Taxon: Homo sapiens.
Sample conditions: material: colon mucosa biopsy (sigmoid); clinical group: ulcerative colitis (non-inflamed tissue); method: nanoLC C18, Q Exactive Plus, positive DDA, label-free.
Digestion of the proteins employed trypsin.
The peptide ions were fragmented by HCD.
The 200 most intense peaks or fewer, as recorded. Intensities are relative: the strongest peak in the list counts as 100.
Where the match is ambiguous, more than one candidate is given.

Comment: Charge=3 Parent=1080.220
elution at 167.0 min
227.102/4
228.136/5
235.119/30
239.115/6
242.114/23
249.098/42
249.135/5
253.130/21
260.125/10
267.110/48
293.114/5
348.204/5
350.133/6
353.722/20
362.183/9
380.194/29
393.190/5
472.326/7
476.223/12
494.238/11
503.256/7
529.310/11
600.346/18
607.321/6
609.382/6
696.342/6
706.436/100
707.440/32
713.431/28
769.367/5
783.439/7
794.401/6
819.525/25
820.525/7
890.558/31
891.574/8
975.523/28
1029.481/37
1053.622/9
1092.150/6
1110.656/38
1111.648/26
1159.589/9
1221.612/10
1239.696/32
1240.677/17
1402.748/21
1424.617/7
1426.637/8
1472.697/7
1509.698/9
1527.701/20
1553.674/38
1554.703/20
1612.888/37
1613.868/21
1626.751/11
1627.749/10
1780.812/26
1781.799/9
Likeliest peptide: (carb)-TTGIVMDSGDGVTHIVPIYEGYALPHAILR (very likely, 90%)
Monoisotopic mass: 3237.6492 Da
Share of listed intensity explained: 38%
Bond coverage: 11 of 29
Protein's organism: Homo sapiens
Observed mass: 3237.638 Da
Ion assignments:
348.204	internal LPH
350.133	internal YEG
353.722	y6^2
472.326	y4
609.382	y5
706.436	y6
707.440	y6 isotope
819.525	y7
820.525	y7 isotope
890.558	y8
1053.622	y9
1110.656	y10
1239.696	y11
1402.748	y12
1509.698	b15-H2O
1527.701	b15
1612.888	y14